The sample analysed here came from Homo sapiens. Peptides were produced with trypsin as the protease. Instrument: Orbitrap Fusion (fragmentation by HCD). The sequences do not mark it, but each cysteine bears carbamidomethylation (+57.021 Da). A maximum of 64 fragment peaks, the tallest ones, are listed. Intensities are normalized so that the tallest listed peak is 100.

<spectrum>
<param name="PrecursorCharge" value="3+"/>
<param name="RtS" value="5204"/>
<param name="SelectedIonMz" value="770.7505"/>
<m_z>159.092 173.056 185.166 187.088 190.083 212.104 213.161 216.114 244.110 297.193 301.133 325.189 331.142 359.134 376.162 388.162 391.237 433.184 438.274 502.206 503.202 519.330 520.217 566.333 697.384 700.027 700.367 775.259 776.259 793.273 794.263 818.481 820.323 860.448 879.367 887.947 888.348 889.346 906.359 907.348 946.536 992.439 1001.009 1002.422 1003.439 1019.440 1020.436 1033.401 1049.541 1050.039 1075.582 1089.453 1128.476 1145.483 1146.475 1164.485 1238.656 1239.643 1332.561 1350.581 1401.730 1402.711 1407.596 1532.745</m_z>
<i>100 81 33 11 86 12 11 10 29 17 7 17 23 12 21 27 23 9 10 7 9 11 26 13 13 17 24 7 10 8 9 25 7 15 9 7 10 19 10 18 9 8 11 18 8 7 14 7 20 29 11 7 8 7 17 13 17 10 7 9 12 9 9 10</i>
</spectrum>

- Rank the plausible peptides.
  VLPGGILQMYYEQGLEKPFK
Confidence in the match: 99%

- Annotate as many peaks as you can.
  185.166	a2
213.161	b2
391.237	y3
519.330	y4
700.027	y18^3
700.367	y18^3+i
818.481	y7
946.536	y8
1001.009	y17^2
1049.541	y18^2
1050.039	y18^2+i
1075.582	y9
1238.656	y10
1401.730	y11
1532.745	y12